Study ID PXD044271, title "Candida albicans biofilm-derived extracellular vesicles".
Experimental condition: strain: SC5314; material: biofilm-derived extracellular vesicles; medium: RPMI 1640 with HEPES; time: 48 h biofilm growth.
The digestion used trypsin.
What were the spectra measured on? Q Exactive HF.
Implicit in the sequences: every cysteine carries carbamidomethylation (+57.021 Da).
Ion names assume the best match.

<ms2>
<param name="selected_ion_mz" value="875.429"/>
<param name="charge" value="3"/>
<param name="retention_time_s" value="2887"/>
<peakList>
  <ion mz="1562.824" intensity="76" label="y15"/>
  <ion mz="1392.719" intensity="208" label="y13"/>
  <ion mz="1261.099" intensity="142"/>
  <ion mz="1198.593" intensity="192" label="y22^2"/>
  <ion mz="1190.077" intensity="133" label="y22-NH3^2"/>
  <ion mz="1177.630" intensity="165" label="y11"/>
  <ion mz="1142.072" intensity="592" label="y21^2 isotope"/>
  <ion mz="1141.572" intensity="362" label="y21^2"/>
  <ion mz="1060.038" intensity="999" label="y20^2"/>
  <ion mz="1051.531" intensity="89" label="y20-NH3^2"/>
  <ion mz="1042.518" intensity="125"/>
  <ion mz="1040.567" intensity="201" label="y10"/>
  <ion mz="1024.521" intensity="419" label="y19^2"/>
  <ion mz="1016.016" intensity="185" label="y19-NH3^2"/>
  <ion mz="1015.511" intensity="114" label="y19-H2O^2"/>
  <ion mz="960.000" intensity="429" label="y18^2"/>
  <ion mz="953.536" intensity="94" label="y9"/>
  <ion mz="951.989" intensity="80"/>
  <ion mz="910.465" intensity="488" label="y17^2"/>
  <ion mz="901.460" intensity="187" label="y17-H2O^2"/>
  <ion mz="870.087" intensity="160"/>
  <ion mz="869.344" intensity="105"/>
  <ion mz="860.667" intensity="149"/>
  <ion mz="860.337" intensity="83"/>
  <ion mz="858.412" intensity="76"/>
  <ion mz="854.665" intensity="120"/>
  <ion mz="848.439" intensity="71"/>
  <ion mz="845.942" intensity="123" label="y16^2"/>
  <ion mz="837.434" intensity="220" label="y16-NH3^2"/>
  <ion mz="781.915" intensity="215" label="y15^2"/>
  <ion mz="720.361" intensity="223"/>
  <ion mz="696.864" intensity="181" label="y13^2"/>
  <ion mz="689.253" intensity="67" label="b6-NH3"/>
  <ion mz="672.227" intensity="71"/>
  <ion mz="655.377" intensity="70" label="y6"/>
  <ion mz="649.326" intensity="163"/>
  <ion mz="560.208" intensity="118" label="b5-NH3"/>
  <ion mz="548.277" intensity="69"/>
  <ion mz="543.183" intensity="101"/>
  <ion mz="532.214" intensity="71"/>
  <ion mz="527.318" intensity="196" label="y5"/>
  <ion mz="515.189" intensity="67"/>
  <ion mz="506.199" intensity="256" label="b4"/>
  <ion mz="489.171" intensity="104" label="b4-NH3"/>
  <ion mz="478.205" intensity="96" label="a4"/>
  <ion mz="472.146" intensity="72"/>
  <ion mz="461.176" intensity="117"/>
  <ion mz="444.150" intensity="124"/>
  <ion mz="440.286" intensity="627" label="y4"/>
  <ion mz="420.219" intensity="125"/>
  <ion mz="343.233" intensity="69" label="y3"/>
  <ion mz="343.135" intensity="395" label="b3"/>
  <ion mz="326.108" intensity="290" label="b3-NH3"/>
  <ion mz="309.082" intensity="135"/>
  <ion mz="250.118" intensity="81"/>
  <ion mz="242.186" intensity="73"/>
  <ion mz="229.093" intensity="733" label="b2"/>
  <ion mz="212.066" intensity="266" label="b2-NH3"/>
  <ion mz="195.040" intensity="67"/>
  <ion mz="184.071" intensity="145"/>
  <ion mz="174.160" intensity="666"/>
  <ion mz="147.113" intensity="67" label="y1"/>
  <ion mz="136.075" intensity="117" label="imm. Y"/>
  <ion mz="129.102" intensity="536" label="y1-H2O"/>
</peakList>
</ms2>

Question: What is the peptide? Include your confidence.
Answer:
#1 NNNYAEVEQGISQHSANLQSPPVK: 0.99